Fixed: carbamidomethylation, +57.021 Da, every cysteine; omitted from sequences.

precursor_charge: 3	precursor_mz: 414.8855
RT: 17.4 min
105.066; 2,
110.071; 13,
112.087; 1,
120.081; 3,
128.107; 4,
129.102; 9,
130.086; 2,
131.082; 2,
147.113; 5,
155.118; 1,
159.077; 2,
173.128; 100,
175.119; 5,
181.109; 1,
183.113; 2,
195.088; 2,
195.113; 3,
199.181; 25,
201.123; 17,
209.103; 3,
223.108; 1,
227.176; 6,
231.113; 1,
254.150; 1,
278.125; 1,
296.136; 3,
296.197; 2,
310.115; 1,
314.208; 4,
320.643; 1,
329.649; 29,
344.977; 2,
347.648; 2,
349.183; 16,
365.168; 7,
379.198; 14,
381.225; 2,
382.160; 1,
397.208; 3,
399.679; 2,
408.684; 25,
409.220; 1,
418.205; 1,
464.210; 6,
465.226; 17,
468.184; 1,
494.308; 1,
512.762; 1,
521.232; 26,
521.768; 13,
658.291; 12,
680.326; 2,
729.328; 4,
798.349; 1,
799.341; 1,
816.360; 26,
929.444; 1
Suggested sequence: SILISAHGN[Deamidated]SSR
Match confidence: 99%
Formula: C51H87N17O19
Explained intensity: 86%
Bond coverage: 9 of 11
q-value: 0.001
Protein: Bisphosphoglycerate mutase (Bpgm, P15327)
Measured neutral mass: 1241.635 Da
Order not shown by the fragments: S1-I2
Marked peaks: y1 175.119; y3 349.183; y4 464.210; y5 521.232; y6 658.291; y6 2+ 329.649; y7 729.328; y7 2+ 365.168; y8 816.360; y8 2+ 408.684; y9 929.444; y9 2+ 465.226; y10 2+ 521.768; b2 201.123; b3 314.208; y6-H2O 2+ 320.643; y8-H2O 798.349; y8-NH3 799.341; y8-H2O 2+ 399.679; y10-H2O 2+ 512.762; b2-H2O 183.113; b3-H2O 296.197; a2 173.128; SA-CO internal 131.082; SA internal 159.077; AH-CO internal 181.109; HG internal 195.088; IL-CO internal 199.181; AH internal 209.103; IL internal 227.176; SAH-H2O internal 278.125; SAH internal 296.136; HGN[Deamidated] internal 310.115; ISAH internal 409.220; imm(H) 110.071; imm(R-NH3) 112.087

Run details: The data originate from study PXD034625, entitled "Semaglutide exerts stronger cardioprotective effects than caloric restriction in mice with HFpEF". This sample is of Mus musculus origin. Recorded for this sample: material: blood plasma. Proteolysis was carried out with trypsin. Fragmented by HCD.